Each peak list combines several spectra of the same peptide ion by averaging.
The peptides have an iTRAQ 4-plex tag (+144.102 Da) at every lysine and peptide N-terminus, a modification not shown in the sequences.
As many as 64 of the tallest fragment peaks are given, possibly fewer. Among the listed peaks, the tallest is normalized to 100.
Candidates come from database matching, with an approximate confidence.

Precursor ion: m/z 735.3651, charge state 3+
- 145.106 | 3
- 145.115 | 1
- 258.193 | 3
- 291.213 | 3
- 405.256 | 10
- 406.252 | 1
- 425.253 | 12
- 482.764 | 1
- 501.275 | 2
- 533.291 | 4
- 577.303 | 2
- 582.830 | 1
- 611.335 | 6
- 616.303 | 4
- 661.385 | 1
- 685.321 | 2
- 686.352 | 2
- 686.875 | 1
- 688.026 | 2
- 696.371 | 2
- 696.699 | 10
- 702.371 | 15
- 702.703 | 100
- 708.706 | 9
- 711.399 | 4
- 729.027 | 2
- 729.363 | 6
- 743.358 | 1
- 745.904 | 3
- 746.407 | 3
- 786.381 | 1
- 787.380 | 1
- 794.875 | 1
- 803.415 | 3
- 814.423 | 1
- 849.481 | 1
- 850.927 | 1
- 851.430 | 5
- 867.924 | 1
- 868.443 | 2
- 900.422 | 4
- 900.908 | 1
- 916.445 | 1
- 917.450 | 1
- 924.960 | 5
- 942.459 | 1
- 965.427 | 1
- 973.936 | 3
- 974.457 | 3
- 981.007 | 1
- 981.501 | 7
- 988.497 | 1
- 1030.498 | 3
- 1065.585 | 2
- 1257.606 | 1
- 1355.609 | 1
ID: INEDS(ph)TVGVTDKGDNK, good; alternatively INEDST(ph)VGVTDKGDNK, speculative
Too few site-determining ions to place the modification firmly.
PTMs: phosphorylation on S5 | Formula: C80[13C]9H151N23[15N]3O36P | Theoretical neutral mass: 2203.0735 Da | Cleavages seen: 12 of 15
Peaks accounted for (best match): 291.213 y1 | 405.256 y2 | 577.303 y4 | 849.481 y5 | 425.253 y5++ | 482.764 y6++ | 1065.585 y7 | 533.291 y7++ | 582.830 y8++ | 611.335 y9++ | 711.399 y11++ | 794.875 y12++ | 973.936 y15++ | 258.193 b1 | 501.275 b3 | 616.303 b4 | 1355.609 b11 | 900.422 b14++ | 702.371 y11-H2O++ | 745.904 y12-H3PO4++ | 803.415 y13-H3PO4++ | 867.924 y14-H3PO4++ | 924.960 y15-H3PO4++ | 685.321 b5-H3PO4 | 786.381 b6-H3PO4 | 965.427 b7-H2O | 942.459 b8-H3PO4 | 1257.606 b11-H3PO4 | 851.430 b14-H3PO4++ | 702.703 parent-H3PO4+++ | 729.363 parent-H2O+++ | 145.106 intact tag | 406.252 y2 isotope | 746.407 y12-H3PO4++ isotope

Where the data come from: The sample was taken from Plasmodium falciparum. The method of fragmentation was HCD.